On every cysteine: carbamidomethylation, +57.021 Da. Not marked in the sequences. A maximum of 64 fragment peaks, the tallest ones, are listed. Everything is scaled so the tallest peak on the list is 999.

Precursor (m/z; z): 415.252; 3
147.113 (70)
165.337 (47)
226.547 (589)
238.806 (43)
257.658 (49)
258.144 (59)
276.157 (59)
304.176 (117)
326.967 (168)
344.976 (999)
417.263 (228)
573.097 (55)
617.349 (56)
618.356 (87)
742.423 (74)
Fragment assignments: 417.263: b3; 304.176: b2; 742.423: b6; 147.113: y1; 258.144: y2-H2O; 276.157: y2; 617.349: y5; 257.658: b4++
Leading candidate: FRIPLDILEK
Posterior probability: 99%
Modified residues: none
Calculated mass: 1242.7336 Da
Protein: Acetamidase (JM64_01485, A0A172T1F0)
Observed mass: 1242.734 Da
Residues whose order the peaks leave open: F1-R2

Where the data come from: Experimental condition: organism: Fervidobacterium sp; strain: DSM 21710; genome: CP126500. Enzyme: trypsin. The mass spectrometer used for acquisition was Orbitrap Exploris 480.